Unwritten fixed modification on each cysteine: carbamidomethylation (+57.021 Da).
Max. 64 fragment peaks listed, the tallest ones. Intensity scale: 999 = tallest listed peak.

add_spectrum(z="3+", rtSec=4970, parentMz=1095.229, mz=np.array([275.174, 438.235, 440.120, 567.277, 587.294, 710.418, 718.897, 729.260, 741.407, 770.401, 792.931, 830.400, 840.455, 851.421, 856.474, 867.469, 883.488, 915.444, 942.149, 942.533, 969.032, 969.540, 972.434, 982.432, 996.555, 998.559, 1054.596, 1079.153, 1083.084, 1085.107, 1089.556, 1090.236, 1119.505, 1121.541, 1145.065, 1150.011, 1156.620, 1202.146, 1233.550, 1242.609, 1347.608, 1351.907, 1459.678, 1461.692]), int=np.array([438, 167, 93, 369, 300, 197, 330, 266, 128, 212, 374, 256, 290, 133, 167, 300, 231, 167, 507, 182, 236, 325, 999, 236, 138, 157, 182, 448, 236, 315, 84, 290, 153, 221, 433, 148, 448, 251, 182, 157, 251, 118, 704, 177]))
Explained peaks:
ion	m/z
y2	275.174
y3	438.235
y4	567.277
y8	972.434
y9	1119.505
y10	1233.550
y11	1347.608
y14++	851.421
b9	883.488
b10	996.555
prec-NH3+++	1089.556
Call: ILIDASGNVIPDNLFLQINNFGGQYEYQK (confidence 90%)
Molecular formula: C150H227N37O46; Share of listed intensity explained: 26%; Backbone bonds with an ion: 10 of 28; Residues whose order the peaks leave open: I1-V9, P11-F15, L16-I18, G22-Y25, Q28-K29

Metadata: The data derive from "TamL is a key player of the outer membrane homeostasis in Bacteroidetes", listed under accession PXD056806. The specimen is from Flavobacterium johnsoniae. Experimental condition: medium: CYE medium. The peptides come from proteins digested with trypsin. Measurements were performed with timsTOF Pro as the instrument.